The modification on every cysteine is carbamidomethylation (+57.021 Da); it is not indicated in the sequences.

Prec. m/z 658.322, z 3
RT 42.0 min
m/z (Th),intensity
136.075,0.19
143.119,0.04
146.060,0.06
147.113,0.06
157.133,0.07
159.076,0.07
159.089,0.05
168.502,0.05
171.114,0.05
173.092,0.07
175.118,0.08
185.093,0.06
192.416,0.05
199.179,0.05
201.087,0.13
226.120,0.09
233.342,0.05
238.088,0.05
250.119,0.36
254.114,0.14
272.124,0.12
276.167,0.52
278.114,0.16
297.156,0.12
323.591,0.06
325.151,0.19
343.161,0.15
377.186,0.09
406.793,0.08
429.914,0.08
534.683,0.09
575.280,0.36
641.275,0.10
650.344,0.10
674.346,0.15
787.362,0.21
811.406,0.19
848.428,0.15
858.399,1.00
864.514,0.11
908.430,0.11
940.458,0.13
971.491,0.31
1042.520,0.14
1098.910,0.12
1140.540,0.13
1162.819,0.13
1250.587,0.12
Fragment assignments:
175.118 → y1
276.167 → y2
575.280 → y5
674.346 → y6
811.406 → y7
940.458 → y8
848.428 → y14++
278.114 → b2
377.186 → b3
250.119 → a2
136.075 → imm. Y
159.089 → imm. W
Top hit: NYVNWLDKEHVSPDTR
ID confidence: 99%
Modifications: none
Theoretical neutral mass: 1971.9439 Da
Explained intensity: 35%
Bond coverage: 8 of 15
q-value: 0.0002
Source protein: Ubiquinone biosynthesis protein COQ4, mitochondrial (COQ4, Q5AI44)
Location: 168-183
Organism: Candida albicans
Measured neutral mass: 1971.944 Da

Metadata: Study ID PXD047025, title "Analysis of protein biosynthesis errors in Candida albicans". Taxon: Candida albicans. Sample details: strain: T0; genotype: wild type; material: cells; medium: YPD; time: exponential phase (OD 1.0-1.5). Proteolysis: trypsin. Spectrometer: Q Exactive.